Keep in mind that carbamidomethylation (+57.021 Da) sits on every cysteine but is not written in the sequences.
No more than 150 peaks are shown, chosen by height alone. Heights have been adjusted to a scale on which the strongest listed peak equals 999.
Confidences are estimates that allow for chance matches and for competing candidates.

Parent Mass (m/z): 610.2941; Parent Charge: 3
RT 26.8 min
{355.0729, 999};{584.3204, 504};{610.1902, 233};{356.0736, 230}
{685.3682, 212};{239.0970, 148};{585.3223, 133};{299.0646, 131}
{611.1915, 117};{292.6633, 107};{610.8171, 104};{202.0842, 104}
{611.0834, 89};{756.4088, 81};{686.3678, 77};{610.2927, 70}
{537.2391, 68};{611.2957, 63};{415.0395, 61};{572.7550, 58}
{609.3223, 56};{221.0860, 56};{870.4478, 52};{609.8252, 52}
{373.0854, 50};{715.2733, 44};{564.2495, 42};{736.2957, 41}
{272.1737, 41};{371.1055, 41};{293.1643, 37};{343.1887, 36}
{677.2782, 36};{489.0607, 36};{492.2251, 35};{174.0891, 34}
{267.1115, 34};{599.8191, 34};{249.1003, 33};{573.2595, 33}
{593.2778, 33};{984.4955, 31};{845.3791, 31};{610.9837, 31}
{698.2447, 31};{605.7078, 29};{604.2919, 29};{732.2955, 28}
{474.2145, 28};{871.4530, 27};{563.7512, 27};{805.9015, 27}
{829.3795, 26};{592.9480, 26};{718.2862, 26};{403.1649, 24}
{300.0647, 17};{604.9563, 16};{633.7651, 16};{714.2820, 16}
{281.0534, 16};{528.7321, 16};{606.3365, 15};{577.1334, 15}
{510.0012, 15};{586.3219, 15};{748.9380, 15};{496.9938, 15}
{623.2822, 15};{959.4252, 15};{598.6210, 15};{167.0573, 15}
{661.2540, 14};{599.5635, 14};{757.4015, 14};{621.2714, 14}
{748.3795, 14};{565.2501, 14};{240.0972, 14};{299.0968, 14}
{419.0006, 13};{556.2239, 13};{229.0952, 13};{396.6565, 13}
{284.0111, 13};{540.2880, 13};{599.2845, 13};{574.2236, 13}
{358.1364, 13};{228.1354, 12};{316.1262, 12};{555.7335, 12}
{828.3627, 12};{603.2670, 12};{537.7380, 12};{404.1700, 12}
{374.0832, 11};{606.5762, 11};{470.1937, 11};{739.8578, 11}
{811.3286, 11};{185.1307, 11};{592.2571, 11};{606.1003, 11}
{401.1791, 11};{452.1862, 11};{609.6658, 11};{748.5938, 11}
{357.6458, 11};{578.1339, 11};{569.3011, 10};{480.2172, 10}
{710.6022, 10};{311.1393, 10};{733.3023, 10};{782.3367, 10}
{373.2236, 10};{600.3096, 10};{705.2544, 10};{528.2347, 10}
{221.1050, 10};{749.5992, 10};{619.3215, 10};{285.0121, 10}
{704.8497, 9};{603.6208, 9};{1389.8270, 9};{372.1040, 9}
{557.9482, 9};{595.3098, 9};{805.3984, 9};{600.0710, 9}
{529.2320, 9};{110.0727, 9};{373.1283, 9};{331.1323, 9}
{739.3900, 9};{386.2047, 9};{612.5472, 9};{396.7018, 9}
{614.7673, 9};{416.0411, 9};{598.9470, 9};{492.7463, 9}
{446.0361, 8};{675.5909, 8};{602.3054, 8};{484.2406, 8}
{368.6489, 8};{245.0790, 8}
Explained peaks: 272.1737: y2 +PR, 373.2236: y3 +T, 584.3204: y5 +PN, 292.6633: y5²⁺, 685.3682: y6 +T, 343.1887: y6²⁺, 756.4088: y7 +A, 870.4478: y8 +N, 984.4955: y9 +N, 492.7463: y9²⁺, 202.0842: b2 +NS, 316.1262: b3 +N, 403.1649: b4 +S, 574.2236: b6 +GN, 661.2540: b7 +S, 732.2955: b8 +A, 845.3791: b9 +L, 959.4252: b10 +N, 484.2406: y9-NH3²⁺, 540.2880: y10-H2O²⁺, 619.3215: y12-H2O²⁺, 704.8497: y14-H2O²⁺, 748.3795: y15-H2O²⁺, 805.3984: y16-H2O²⁺, 299.0968: b3-NH3, 714.2820: b8-H2O, 715.2733: b8-NH3, 828.3627: b9-NH3, 174.0891: a2, 604.2919: p-H2O³⁺, 610.2927: p³⁺, 386.2047: internal NSAL, 401.1791: internal NNAT, 293.1643: y5²⁺ 13C, 404.1700: b4 13C, 585.3223: y5 13C, 586.3219: y5 13C2, 686.3678: y6 13C, 733.3023: b8 13C, 871.4530: y8 13C
ID: NSNSGNSALNNATPNTPR [confident]
Mods: none | Intensity explained: 33% | Bonds covered: 13 of 17 | Protein: Myocardin-related transcription factor B (MRTFB, Q9ULH7) | Residues: 355-372 | Species: Homo sapiens | Order taken from the database: N1-S2, G5-N6, P14-N15, P17-R18

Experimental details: The specimen is from Homo sapiens. The proteins were cleaved with trypsin. Dissociation method: HCD.